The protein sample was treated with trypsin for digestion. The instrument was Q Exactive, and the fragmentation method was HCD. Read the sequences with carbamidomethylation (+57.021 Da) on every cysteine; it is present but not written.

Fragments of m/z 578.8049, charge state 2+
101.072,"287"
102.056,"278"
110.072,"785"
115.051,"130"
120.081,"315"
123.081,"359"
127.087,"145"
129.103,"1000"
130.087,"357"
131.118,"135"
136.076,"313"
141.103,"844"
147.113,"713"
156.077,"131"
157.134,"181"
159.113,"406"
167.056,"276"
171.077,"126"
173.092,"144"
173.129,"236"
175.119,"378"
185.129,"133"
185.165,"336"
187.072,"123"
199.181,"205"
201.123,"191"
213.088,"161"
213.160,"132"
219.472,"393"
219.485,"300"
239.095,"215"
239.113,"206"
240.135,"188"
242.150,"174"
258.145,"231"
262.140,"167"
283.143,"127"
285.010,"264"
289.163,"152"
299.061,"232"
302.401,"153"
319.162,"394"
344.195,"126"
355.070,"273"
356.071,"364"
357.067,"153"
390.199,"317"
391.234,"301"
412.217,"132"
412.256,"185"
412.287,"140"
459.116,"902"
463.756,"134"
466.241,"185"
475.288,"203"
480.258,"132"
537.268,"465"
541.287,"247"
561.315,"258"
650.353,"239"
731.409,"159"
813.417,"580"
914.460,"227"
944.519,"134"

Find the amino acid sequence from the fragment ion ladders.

The precursor m/z of 578.8049 at charge 2+ translates to a neutral mass of 1155.595 Da.

y ladder, read from the C-terminal end, beginning with water plus a proton (19.018):
y1 147.113: +128.095 = K
y2 262.140: +115.027 = D
y3 319.162: +57.022 = G
y4 390.199: +71.037 = A
y5 537.268: +147.069 = F
y6 650.353: +113.085 = L/I
y7 813.417: +163.064 = Y
y8 914.460: +101.043 = T
Last y ion to MH+: 242.14 = a gap that may be E + L/I, or K + N (this step gives no order)

Sequence with mass gaps: (242.14 Da)TYLFAGDK. Each L may be isoleucine.

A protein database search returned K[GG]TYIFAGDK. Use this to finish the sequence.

242.14 = K[GG] (calculated 242.138)
The whole peptide comes to 1155.592 Da, against 1155.595 measured.

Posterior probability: 0.99
What each peak is:
- 129.10: y1-H2O
- 147.11: y1
- 813.42: y7
- 537.27: y5
- 319.16: y3
- 130.09: y1-NH3
- 390.20: y4
- 120.08: imm F
- 136.08: imm Y
- 650.35: y6
- 914.46: y8
- 262.14: y2
- 344.20: b2